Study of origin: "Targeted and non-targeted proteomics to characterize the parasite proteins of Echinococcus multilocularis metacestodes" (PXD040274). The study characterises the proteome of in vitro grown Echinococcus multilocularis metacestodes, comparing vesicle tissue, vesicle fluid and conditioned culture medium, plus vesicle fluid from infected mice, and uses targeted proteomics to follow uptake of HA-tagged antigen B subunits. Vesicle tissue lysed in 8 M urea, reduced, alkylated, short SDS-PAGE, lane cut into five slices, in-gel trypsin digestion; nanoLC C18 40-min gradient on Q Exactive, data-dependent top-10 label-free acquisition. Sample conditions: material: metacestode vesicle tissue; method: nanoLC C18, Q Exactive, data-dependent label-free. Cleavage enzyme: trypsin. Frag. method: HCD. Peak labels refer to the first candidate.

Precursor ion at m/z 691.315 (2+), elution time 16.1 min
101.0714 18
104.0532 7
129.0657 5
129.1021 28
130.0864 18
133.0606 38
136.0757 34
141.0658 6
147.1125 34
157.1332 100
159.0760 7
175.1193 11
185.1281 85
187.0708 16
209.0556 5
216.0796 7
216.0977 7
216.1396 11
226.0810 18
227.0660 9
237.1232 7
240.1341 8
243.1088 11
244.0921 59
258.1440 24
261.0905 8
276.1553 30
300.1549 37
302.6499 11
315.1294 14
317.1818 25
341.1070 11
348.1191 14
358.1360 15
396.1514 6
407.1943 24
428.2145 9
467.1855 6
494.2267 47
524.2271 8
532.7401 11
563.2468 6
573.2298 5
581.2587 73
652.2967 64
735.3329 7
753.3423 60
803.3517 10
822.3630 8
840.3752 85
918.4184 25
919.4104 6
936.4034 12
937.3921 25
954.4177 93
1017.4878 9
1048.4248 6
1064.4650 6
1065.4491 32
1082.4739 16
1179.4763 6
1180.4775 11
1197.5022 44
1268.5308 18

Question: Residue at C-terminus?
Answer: K (lysine).

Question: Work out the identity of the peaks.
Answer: y1 = 147.1125; y2 = 276.1553; y3 = 407.1943; y4 = 494.2267; y5 = 581.2587; y6 = 652.2967; y7 = 753.3423; y8 = 840.3752; y9 = 954.4177; y10 = 1082.4739; y11 = 1197.5022; y12 = 1268.5308; b2 = 185.1281; b3 = 300.1549; b4 = 428.2145; y1-H2O = 129.1021; y1-NH3 = 130.0864; y2-H2O = 258.1440; y5-H2O = 563.2468; y7-H2O = 735.3329; y8-H2O = 822.3630; y9-H2O = 936.4034; y9-NH3 = 937.3921; y10-H2O = 1064.4650; y10-NH3 = 1065.4491; y10-H2O++ = 532.7401; y11-NH3 = 1180.4775; a2 = 157.1332; internal-AS-H2O = 141.0658; internal-AS = 159.0760; internal-AD = 187.0708; internal-DQ-CO = 216.0977; internal-QN = 243.1088; internal-DQ = 244.0921; internal-ME = 261.0905; internal-ADQ = 315.1294; internal-SME = 348.1191; internal-DQN = 358.1360; imm Q = 101.0714; imm M = 104.0532

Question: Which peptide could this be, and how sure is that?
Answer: LADQNSTASSMEK (0.99)

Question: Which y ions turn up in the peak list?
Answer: y1, y2, y3, y4, y5, y6, y7, y8, y9, y10, y11 and y12.

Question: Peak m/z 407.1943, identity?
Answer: The signal at m/z 407.1943 is annotated y3: the last 3 residues (MEK), charge 1+.

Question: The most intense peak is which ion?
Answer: For m/z 157.1332, the assignment is a2: the first 2 residues (LA), charge 1+, minus CO.

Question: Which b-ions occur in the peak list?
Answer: b2, b3 and b4.